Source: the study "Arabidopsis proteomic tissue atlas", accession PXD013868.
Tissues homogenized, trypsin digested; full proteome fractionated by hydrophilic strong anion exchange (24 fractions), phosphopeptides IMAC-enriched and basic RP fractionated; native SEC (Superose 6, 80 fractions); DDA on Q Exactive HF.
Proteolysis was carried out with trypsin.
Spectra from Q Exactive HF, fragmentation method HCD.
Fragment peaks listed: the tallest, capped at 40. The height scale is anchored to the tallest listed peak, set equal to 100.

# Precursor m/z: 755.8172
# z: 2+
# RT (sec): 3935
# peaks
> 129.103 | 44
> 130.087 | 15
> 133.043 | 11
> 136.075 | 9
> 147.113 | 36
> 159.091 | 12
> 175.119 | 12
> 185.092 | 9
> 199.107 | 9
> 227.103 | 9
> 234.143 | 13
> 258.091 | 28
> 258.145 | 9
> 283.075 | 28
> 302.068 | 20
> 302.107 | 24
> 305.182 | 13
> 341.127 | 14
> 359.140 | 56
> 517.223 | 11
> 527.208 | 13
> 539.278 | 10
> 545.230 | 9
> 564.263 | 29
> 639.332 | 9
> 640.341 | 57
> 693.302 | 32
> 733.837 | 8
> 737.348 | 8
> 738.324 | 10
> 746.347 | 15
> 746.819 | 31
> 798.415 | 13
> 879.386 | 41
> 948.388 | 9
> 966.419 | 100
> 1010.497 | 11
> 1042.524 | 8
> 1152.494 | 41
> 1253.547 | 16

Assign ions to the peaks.
y_1 +K at 147.113, y_2 +S at 234.143, y_3 +A at 305.182, y_6 +SGD at 564.263, y_7 +E at 693.302, y_8 +W at 879.386, y_9 +S at 966.419, y_10 +W at 1152.494, y_11 +T at 1253.547, b_2 +C[+57.0215]P at 258.091, b_3 +T at 359.140, y_1-18 at 129.103, y_1-17 at 130.087, b_3-18 at 341.127, b_4-18 at 527.208, a_1 at 133.043, precursor-18(2+) at 746.819, PT internal at 199.107, immonium W at 159.091

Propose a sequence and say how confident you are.
C[+57.0215]PTWSWESGDASK
Estimated confidence: very strong, 99%